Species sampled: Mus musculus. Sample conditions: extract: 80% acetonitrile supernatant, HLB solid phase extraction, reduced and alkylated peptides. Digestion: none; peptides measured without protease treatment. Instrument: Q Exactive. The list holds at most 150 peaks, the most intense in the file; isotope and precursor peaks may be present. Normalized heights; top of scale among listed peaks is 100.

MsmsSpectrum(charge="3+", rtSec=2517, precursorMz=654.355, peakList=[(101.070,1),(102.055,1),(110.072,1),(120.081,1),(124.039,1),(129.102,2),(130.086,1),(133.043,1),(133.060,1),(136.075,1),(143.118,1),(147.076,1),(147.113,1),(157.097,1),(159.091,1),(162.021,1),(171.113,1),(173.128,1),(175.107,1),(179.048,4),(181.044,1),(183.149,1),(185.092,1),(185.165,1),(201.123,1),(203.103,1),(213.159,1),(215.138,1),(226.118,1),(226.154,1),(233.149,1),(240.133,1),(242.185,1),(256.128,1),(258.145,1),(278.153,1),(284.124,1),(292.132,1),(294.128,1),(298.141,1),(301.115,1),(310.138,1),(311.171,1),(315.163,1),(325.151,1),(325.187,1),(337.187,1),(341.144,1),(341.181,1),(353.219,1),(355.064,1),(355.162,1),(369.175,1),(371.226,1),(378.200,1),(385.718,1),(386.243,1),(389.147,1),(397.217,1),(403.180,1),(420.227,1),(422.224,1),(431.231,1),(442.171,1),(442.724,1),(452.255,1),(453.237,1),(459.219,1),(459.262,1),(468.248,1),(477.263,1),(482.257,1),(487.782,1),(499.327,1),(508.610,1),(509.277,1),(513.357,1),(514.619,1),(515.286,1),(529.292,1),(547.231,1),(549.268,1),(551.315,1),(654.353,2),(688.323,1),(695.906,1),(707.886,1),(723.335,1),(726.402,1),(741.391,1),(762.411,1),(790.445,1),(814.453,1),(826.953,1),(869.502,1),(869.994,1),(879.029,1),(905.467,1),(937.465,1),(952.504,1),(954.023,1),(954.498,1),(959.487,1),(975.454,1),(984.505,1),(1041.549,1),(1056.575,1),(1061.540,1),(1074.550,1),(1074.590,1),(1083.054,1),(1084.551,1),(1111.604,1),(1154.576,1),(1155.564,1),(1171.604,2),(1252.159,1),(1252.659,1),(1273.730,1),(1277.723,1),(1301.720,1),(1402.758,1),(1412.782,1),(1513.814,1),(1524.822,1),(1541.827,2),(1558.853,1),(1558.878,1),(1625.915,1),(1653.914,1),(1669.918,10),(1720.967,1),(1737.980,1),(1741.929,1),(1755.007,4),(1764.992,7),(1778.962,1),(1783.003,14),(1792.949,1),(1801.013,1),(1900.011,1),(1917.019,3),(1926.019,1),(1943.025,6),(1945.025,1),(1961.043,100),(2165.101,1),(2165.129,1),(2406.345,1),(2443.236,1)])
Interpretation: TTAEREIVRDIKEKLC(+57.02)
Chance of being right: 90%
Molecular formula: C82H145N25O28S
Theoretical neutral mass: 1960.0412 Da
Explained intensity: 82%
Backbone bonds with an ion: 10 of 15
Observed mass: 1960.043 Da
Stretches of unproven order: A3-E4, I7-R9, I11-K12
Peaks accounted for: 179.048 -> y1+ | 292.132 -> y2+ | 420.227 -> y3+ | 549.268 -> y4+ | 790.445 -> y6+ | 905.467 -> y7+ | 453.237 -> y7++ | 1273.730 -> y10+ | 1402.758 -> y11+ | 1558.878 -> y12+ | 203.103 -> b2+ | 403.180 -> b4+ | 688.323 -> b6+ | 1056.575 -> b9+ | 1171.604 -> b10+ | 1412.782 -> b12+ | 1541.827 -> b13+ | 1669.918 -> b14+ | 1783.003 -> b15+ | 1741.929 -> y14-NH3+ | 185.092 -> b2-H2O+ | 256.128 -> b3-H2O+ | 1154.576 -> b10-NH3+ | 762.411 -> b13-H2O++ | 826.953 -> b14-NH3++ | 1764.992 -> b15-H2O+ | 175.107 -> a2+ | 1755.007 -> a15+ | 654.353 -> prec+++ | 1961.043 -> prec+ | 353.219 -> internal IKE-H2O | 371.226 -> internal IKE | 102.055 -> immonium E | 133.043 -> immonium C(cam)